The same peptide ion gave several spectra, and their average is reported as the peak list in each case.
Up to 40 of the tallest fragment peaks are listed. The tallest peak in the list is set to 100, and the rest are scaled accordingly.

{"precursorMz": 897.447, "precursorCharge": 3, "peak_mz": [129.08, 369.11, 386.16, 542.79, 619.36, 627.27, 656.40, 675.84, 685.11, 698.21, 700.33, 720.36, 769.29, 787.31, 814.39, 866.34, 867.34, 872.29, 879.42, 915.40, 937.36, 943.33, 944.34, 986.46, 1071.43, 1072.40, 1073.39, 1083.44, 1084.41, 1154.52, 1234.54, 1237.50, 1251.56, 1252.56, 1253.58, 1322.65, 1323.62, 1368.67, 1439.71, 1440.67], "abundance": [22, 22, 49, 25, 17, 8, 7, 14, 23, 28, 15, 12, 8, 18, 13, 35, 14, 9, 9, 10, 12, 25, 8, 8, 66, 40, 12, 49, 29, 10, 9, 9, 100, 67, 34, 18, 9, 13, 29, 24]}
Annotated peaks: {"y4": 386.16, "y7 +QAD": 700.33, "y8 +S": 787.31, "y9 +Q": 915.40, "y10 +A": 986.46, "y11 +P": 1083.44, "y12 +A": 1154.52, "y13 +P": 1251.56, "y14 +A": 1322.65, "b8": 814.39, "b9 +E": 943.33, "b10 +Q": 1071.43, "b13 +PSL": 1368.67, "b14 +A": 1439.71, "b14(2+)": 720.36, "y1-H2O": 129.08, "y4-NH3": 369.11, "y13-NH3": 1234.54, "b12-H2O(2+)": 619.36, "b13-H2O(2+)": 675.84, "b18-H2O(2+)": 879.42, "b9 iso1": 944.34, "b10 iso1": 1072.40, "y11 iso1": 1084.41, "y13 iso1": 1252.56, "y14 iso1": 1323.62, "b14 iso1": 1440.67}
Suggested sequence: KAPDSSVEEQPSLAPAPAQSQADPAAK (0.99)
Chemical formula: C114H184N32O43 | Intensity explained: 76% | Bonds covered: 12 of 26 | Residues whose order the peaks leave open: K1-E8, P11-L13, Q21-D23, P24-K27

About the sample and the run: Sample source (organism): Zea mays. The technique used to fragment the peptides was HCD. Fragments were measured at unit resolution, so match them within 0.5 m/z.